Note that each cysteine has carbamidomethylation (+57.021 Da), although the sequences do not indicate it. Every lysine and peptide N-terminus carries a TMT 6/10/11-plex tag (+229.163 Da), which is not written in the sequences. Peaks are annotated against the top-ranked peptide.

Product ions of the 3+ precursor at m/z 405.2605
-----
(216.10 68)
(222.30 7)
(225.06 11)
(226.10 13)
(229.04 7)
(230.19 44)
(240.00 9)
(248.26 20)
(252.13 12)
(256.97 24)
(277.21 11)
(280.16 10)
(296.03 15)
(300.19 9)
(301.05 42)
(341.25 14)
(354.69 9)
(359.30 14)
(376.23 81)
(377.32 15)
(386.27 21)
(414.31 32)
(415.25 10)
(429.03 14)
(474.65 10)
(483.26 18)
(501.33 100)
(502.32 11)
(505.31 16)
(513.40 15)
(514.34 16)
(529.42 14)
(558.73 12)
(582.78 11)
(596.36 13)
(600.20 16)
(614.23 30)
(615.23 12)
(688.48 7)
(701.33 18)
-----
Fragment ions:
- b3, 501.33
- y1, 376.23
- b1, 301.05
- b2, 414.31
- b4, 614.23
- a2, 386.27
- b3-18, 483.26
- b5, 701.33
- y3, 600.20
- y1 13C, 377.32
- y2, 513.40
- b4 13C, 615.23
- b3 13C, 502.32
- b2 13C, 415.25
Interpretation: AISLSHK
Reliability: high
Runners-up: none close
Modified residues: only the fixed ones | Elemental formula: C49[13C]8H98N12[15N]2O14 | Precursor mass error: +0.1 ppm | Source protein: Serpin I2 (Serpini2, Q9JK88) | Protein positions: 36-42 | Species: Mus musculus | Neutral mass: 1212.760 Da

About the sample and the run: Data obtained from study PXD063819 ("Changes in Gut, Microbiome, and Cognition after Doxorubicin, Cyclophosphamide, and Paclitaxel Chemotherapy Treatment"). The biological material was derived from Mus musculus. Digestion: trypsin. Acquisition instrument: Orbitrap Eclipse. Fragment m/z values are accurate only to about 0.5.